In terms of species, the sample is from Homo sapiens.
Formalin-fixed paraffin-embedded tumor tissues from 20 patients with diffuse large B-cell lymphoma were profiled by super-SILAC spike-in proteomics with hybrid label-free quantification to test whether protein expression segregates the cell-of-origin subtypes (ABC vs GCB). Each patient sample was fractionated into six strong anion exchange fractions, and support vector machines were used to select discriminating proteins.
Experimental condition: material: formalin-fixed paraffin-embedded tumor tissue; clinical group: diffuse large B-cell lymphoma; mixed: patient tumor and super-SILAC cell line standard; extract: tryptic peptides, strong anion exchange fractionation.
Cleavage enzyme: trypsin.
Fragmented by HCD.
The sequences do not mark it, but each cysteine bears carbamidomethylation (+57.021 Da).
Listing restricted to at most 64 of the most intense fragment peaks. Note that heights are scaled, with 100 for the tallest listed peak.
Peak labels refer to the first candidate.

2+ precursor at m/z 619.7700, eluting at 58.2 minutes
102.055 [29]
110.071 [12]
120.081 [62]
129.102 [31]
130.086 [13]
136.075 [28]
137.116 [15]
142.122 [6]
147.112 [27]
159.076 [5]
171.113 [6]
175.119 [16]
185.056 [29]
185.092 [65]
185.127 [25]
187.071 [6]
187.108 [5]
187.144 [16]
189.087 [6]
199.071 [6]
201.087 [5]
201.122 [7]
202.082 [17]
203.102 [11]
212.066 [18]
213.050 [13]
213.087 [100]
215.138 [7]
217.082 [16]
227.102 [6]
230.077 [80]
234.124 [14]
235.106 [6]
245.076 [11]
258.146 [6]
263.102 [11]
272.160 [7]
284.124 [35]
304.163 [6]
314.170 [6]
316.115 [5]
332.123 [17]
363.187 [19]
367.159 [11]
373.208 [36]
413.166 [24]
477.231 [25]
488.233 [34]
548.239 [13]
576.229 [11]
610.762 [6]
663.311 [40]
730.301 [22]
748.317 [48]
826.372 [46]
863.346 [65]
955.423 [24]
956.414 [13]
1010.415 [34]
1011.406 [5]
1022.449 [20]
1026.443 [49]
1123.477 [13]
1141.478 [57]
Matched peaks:
- y(1), 147.112
- y(3), 363.187
- y(4), 477.231
- y(5), 663.311
- y(6), 826.372
- y(7), 955.423
- y(8), 1026.443
- y(9), 1141.478
- b(2), 213.087
- b(3), 284.124
- b(4), 413.166
- b(5), 576.229
- y(1)-H2O, 129.102
- y(1)-NH3, 130.086
- y(2)-H2O, 258.146
- y(9)-H2O, 1123.477
- a(2), 185.092
- p-H2O^2, 610.762
- DA-CO internal, 159.076
- DA internal, 187.071
- SQ(deam)-CO internal, 189.087
- SQ(deam)-H2O internal, 199.071
- AE internal, 201.087
- NS internal, 202.082
- SQ(deam) internal, 217.082
- DAE internal, 316.115
- imm. E, 102.055
- imm. Y, 136.075
Sequences that fit:
  PDAEYWNSQ(deam)K | 98%
Modified residues: deamidation on Q9
Theoretical neutral mass: 1237.5251 Da
Explained intensity: 50%
Bond coverage: 8 of 9
Neutral mass: 1237.525 Da